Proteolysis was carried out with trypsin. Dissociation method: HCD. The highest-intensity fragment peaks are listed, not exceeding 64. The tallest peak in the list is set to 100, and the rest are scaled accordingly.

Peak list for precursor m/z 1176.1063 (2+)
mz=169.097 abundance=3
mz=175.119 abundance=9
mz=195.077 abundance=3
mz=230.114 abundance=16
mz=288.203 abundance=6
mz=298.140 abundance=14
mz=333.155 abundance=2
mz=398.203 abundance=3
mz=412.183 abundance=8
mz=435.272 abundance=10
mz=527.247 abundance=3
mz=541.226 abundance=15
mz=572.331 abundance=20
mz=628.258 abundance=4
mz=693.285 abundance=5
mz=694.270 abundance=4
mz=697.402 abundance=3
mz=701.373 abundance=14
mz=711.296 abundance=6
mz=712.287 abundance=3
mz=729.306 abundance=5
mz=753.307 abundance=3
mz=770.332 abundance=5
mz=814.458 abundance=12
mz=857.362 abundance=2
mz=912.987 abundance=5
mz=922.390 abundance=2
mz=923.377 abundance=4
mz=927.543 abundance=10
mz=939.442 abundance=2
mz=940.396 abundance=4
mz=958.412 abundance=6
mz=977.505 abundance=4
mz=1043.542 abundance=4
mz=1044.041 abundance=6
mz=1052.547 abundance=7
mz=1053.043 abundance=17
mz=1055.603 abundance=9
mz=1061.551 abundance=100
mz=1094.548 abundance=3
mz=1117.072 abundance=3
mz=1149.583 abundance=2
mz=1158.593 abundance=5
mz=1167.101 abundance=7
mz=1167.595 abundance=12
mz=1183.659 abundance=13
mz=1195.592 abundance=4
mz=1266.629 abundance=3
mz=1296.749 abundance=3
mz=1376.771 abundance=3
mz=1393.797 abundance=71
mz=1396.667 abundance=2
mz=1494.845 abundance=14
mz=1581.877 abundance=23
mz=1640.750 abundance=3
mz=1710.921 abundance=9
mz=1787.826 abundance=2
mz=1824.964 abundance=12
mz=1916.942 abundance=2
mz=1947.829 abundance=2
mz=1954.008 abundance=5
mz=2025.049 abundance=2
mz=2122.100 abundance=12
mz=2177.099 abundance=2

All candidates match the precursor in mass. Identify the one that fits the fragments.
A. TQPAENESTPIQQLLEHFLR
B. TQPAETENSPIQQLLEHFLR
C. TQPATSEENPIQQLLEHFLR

Choice A, TQPAENESTPIQQLLEHFLR.

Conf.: 99%
Peaks accounted for:
175.119  y1
288.203  y2
435.272  y3
572.331  y4
701.373  y5
814.458  y6
927.543  y7
1055.603  y8
1183.659  y9
1296.749  y10
1393.797  y11
697.402  y11++
1494.845  y12
1581.877  y13
1710.921  y14
1824.964  y15
912.987  y15++
1954.008  y16
977.505  y16++
2025.049  y17
2122.100  y18
1061.551  y18++
230.114  b2
398.203  b4
527.247  b5
770.332  b7
857.362  b8
958.412  b9
1916.942  b17
2177.099  b19
1376.771  y11-NH3
1052.547  y18-H2O++
1053.043  y18-NH3++
1117.072  y19-NH3++
753.307  b7-NH3
940.396  b9-H2O
1167.101  precursor-H2O++
1167.595  precursor-NH3++
169.097  int(PA)
298.140  int(PAE)
412.183  int(PAEN)
541.226  int(PAENE)
628.258  int(PAENES)